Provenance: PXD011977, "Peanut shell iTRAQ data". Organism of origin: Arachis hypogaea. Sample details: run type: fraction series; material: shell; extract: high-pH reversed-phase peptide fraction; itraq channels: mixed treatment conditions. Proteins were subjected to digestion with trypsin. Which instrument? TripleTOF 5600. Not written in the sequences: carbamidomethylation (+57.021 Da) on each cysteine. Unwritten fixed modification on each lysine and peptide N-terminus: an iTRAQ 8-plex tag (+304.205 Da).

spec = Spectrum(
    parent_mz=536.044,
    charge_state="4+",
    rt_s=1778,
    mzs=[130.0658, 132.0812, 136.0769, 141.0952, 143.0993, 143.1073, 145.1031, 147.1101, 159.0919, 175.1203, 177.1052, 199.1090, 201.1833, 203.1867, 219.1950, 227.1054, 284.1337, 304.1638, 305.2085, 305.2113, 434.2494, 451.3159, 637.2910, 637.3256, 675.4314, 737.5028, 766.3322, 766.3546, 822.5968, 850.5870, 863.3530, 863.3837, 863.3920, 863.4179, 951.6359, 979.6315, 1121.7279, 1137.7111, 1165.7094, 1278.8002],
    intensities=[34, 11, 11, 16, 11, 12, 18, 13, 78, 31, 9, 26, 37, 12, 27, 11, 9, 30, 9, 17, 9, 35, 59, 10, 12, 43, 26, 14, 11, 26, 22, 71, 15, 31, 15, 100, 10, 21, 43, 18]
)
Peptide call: KLEWLPEGFEER
Match confidence: confident
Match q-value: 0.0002 | Residues whose order the peaks leave open: G8-E10
Fragment matches: y1 at 175.1203 | y2 at 304.1638 | y5 at 637.2910 | y6 at 766.3322 | y7 at 863.3920 | b1 at 737.5028 | b2 at 850.5870 | b3 at 979.6315 | b4 at 1165.7094 | b5 at 1278.8002 | a2 at 822.5968 | a3 at 951.6359 | a4 at 1137.7111 | immonium W at 159.0919 | whole tag at 305.2113